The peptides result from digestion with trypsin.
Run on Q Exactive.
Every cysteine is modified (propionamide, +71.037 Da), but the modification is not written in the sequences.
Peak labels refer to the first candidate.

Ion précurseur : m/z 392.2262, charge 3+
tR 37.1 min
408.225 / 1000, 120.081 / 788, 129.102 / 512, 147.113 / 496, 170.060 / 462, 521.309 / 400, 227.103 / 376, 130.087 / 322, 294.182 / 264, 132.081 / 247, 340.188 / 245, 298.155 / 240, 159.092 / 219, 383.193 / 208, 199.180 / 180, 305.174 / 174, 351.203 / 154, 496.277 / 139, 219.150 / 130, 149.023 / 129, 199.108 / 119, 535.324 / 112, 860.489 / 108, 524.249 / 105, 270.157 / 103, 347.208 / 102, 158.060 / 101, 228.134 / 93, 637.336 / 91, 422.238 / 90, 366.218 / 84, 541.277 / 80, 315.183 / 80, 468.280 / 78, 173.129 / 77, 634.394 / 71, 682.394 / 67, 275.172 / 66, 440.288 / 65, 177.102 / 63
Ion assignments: imm. F at 120.08; y1-H2O+ at 129.10; y1-NH3+ at 130.09; y1+ at 147.11; imm. W at 159.09; internal-PE-CO at 199.11; internal-PE at 227.10; internal-LGG at 228.13; y2+ at 294.18; b2-NH3+ at 298.16; b2+ at 315.18; internal-PEI at 340.19; y3+ at 351.20; y4+ at 408.23; y8-NH3++ at 422.24; internal-KPEI at 468.28; y5+ at 521.31; b4-NH3+ at 524.25; b4+ at 541.28; y6+ at 634.39; b5-NH3+ at 637.34; y8+ at 860.49
Shortlist: {"WKPEILGGFK": "99%"}
Formula: C58H87N13O13; Calculated mass: 1173.6546 Da; Mass error: +1.8 ppm; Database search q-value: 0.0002; Observed mass: 1173.657 Da